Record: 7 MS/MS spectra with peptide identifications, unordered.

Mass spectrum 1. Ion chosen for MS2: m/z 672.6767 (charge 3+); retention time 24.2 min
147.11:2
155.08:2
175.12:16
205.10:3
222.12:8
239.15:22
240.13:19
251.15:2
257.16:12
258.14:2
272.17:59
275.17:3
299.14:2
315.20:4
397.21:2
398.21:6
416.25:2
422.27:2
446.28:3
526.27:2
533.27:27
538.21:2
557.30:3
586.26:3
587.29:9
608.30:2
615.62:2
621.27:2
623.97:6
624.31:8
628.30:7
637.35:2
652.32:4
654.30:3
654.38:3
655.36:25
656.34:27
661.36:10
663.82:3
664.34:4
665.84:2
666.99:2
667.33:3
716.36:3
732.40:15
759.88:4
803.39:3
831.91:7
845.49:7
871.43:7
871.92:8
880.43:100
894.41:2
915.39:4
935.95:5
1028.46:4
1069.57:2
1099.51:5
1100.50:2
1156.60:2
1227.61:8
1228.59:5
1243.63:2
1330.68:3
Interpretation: KQPGSSTSSSSHLAKPSSSR (99%)
Formula: C81H138N28O32
Calculated monoisotopic mass: 2015.0032 Da
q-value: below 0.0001
Matched peaks:
| m/z | ion |
|---|---|
| 175.12 | y1 |
| 533.27 | y5 |
| 661.36 | y6 |
| 732.40 | y7 |
| 845.49 | y8 |
| 1069.57 | y10 |
| 1156.60 | y11 |
| 1243.63 | y12 |
| 1330.68 | y13 |
| 665.84 | y13^2 |
| 716.36 | y14^2 |
| 759.88 | y15^2 |
| 803.39 | y16^2 |
| 831.91 | y17^2 |
| 880.43 | y18^2 |
| 587.29 | y18^3 |
| 257.16 | b2 |
| 586.26 | b12^2 |
| 871.43 | y18-18^2 |
| 871.92 | y18-17^2 |
| 935.95 | y19-17^2 |
| 239.15 | b2-18 |
| 240.13 | b2-17 |
| 666.99 | parent-17^3 |
| 155.08 | int. PG |
| 251.15 | int. HL |
| 667.33 | parent-17^3+i |

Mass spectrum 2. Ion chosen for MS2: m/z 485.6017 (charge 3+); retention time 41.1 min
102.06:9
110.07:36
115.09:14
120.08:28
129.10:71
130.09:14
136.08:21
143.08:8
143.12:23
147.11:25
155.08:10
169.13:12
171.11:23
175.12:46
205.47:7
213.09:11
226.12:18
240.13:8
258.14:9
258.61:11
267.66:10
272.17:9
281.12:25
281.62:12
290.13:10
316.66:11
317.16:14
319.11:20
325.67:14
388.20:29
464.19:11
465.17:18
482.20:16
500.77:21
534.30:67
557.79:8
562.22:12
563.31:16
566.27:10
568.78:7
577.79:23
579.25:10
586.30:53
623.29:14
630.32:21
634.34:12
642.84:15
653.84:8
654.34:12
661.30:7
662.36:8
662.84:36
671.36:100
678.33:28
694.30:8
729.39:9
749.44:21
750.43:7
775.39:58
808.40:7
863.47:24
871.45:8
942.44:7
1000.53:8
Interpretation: IGIGNHNSKPVYR (99%)
Formula: C64H103N21O18
Calculated monoisotopic mass: 1453.7790 Da
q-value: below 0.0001
Matched peaks:
| m/z | ion |
|---|---|
| 175.12 | y1 |
| 534.30 | y4 |
| 267.66 | y4^2 |
| 749.44 | y6 |
| 863.47 | y7 |
| 1000.53 | y8 |
| 500.77 | y8^2 |
| 557.79 | y9^2 |
| 586.30 | y10^2 |
| 642.84 | y11^2 |
| 671.36 | y12^2 |
| 171.11 | b2 |
| 577.79 | y10-17^2 |
| 662.84 | y12-17^2 |
| 775.39 | b8-18 |
| 388.20 | b8-18^2 |
| 143.12 | a2 |
| 110.07 | imm(H) |
| 136.08 | imm(Y) |

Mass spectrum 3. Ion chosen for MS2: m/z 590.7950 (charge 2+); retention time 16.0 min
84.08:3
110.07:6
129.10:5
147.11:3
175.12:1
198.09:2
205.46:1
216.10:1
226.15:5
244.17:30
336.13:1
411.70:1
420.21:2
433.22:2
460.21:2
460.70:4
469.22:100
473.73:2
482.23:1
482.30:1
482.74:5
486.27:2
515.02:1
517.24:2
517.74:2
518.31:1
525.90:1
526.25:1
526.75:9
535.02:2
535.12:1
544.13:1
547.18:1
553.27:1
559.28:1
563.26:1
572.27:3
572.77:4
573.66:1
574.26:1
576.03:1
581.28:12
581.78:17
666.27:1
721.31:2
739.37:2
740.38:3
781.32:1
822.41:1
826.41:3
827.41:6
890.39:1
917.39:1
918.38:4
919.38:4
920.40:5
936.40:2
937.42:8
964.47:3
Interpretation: RRGEEGHDPK (90%)
Formula: C47H77N19O17
Calculated monoisotopic mass: 1179.5745 Da
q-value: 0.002
Matched peaks:
| m/z | ion |
|---|---|
| 147.11 | y1 |
| 244.17 | y2 |
| 553.27 | y5 |
| 411.70 | b7^2 |
| 937.42 | b8 |
| 469.22 | b8^2 |
| 129.10 | y1-18 |
| 226.15 | y2-18 |
| 920.40 | b8-17 |
| 460.21 | b8-18^2 |
| 460.70 | b8-17^2 |
| 84.08 | imm(K-17) |
| 110.07 | imm(H) |

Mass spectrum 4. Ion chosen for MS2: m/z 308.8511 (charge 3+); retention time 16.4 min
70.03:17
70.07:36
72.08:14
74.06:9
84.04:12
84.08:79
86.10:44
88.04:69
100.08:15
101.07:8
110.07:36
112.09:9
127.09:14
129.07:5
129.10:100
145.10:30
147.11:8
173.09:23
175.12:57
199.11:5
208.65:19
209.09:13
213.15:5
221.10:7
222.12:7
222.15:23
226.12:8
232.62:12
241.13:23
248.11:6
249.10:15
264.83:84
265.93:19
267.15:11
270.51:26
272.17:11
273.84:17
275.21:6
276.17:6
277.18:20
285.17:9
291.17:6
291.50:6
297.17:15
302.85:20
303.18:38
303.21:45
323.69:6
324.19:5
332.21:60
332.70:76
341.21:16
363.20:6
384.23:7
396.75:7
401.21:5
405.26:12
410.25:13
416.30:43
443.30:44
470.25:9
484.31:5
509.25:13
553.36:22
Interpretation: DKQHLKR (99%)
Formula: C39H69N15O11
Calculated monoisotopic mass: 923.5301 Da
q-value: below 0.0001
Matched peaks:
| m/z | ion |
|---|---|
| 175.12 | y1 |
| 303.21 | y2 |
| 416.30 | y3 |
| 208.65 | y3^2 |
| 553.36 | y4 |
| 277.18 | y4^2 |
| 341.21 | y5^2 |
| 405.26 | y6^2 |
| 270.51 | y6^3 |
| 509.25 | b4 |
| 332.70 | y5-17^2 |
| 396.75 | y6-17^2 |
| 226.12 | b2-18 |
| 88.04 | a1 |
| 302.85 | parent-18^3 |
| 303.18 | parent-17^3 |
| 84.04 | imm(Q-17) |
| 84.08 | imm(K-17) |
| 86.10 | imm(L/I) |
| 101.07 | imm(Q) |
| 110.07 | imm(H) |
| 112.09 | imm(R-17) |

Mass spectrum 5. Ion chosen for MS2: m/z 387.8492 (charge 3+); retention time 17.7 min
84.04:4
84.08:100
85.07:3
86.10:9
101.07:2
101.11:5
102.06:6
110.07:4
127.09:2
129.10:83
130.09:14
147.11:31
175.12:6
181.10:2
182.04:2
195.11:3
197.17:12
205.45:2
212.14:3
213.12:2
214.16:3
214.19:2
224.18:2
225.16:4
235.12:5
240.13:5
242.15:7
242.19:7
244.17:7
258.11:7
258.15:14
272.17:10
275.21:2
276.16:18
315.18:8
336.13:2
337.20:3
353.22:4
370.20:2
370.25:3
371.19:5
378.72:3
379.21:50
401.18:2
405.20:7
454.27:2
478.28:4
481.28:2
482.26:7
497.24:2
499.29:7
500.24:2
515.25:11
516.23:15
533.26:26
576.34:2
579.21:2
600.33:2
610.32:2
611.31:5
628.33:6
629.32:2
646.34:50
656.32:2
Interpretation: (-17.03)-QSHSSSSPHPK (90%)
Formula: C48H72N16O18
Calculated monoisotopic mass: 1160.5210 Da
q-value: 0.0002
Matched peaks:
| m/z | ion |
|---|---|
| 147.11 | y1 |
| 244.17 | y2 |
| 478.28 | y4 |
| 336.13 | b3 |
| 129.10 | y1-18 |
| 130.09 | y1-17 |
| 182.04 | b2-17 |
| 579.21 | b6-18 |
| 84.04 | a1 |
| 84.08 | imm(K-17) |
| 101.07 | imm(Q) |
| 101.11 | imm(K) |
| 110.07 | imm(H) |

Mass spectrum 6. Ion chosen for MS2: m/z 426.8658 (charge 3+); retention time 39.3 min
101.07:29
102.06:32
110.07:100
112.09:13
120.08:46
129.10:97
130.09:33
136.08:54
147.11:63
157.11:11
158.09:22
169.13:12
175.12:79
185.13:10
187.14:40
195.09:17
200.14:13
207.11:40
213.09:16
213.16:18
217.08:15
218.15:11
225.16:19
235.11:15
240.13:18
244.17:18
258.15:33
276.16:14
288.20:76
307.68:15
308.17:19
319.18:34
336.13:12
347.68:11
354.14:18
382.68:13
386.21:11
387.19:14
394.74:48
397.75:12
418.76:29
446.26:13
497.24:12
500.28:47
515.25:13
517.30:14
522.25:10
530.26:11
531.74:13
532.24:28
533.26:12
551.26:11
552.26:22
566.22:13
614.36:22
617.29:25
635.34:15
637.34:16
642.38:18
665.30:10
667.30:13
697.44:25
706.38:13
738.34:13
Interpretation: KEQEPDFEEK (99%)
Formula: C55H83N13O22
Calculated monoisotopic mass: 1277.5776 Da
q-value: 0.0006
Matched peaks:
| m/z | ion |
|---|---|
| 147.11 | y1 |
| 276.16 | y2 |
| 552.26 | y4 |
| 667.30 | y5 |
| 382.68 | y6^2 |
| 258.15 | b2 |
| 386.21 | b3 |
| 515.25 | b4 |
| 129.10 | y1-18 |
| 130.09 | y1-17 |
| 387.19 | y3-18 |
| 240.13 | b2-18 |
| 497.24 | b4-18 |
| 101.07 | imm(Q) |
| 102.06 | imm(E) |
| 120.08 | imm(F) |

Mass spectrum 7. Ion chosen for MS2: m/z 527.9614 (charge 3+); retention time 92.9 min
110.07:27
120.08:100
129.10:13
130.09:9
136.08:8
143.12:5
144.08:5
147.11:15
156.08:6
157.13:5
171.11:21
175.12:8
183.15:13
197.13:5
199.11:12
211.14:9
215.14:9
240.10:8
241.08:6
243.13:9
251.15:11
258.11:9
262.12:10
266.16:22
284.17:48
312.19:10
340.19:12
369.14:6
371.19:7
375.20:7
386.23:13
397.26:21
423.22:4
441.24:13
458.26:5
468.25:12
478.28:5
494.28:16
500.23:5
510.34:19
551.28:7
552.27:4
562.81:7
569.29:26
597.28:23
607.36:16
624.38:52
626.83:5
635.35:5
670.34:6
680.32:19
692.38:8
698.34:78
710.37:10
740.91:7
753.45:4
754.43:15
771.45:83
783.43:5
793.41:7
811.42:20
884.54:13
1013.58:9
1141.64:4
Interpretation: TPLEQEIFNLLHK (99%)
Formula: C73H116N18O21
Calculated monoisotopic mass: 1580.8562 Da
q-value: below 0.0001
Matched peaks:
| m/z | ion |
|---|---|
| 147.11 | y1 |
| 284.17 | y2 |
| 397.26 | y3 |
| 510.34 | y4 |
| 624.38 | y5 |
| 771.45 | y6 |
| 386.23 | y6^2 |
| 884.54 | y7 |
| 1013.58 | y8 |
| 1141.64 | y9 |
| 692.38 | y11^2 |
| 740.91 | y12^2 |
| 494.28 | y12^3 |
| 199.11 | b2 |
| 312.19 | b3 |
| 441.24 | b4 |
| 569.29 | b5 |
| 698.34 | b6 |
| 811.42 | b7 |
| 129.10 | y1-18 |
| 130.09 | y1-17 |
| 266.16 | y2-18 |
| 607.36 | y5-17 |
| 754.43 | y6-17 |
| 562.81 | y9-17^2 |
| 626.83 | y10-18^2 |
| 423.22 | b4-18 |
| 551.28 | b5-18 |
| 552.27 | b5-17 |
| 680.32 | b6-18 |
| 793.41 | b7-18 |
| 171.11 | a2 |
| 670.34 | a6 |
| 783.43 | a7 |
| 183.15 | int. PL-28 |
| 211.14 | int. PL |
| 215.14 | int. LE-28 |
| 240.10 | int. EQ-18 |
| 243.13 | int. LE |
| 251.15 | int. LH |
| 258.11 | int. EQ |
| 262.12 | int. FN |
| 340.19 | int. PLE |
| 371.19 | int. LEQ |
| 375.20 | int. IFN |
| 478.28 | int. NLLH |
| 500.23 | int. LEQE |
| 710.37 | int. PLEQEI |
| 110.07 | imm(H) |
| 120.08 | imm(F) |

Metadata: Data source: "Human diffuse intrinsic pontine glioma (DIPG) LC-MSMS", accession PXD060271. This sample is of Homo sapiens origin. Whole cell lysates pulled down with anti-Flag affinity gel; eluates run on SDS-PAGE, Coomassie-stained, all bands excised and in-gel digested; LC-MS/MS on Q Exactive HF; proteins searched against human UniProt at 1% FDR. The protease here was trypsin. Recorded with HCD fragmentation (instrument: Q Exactive HF).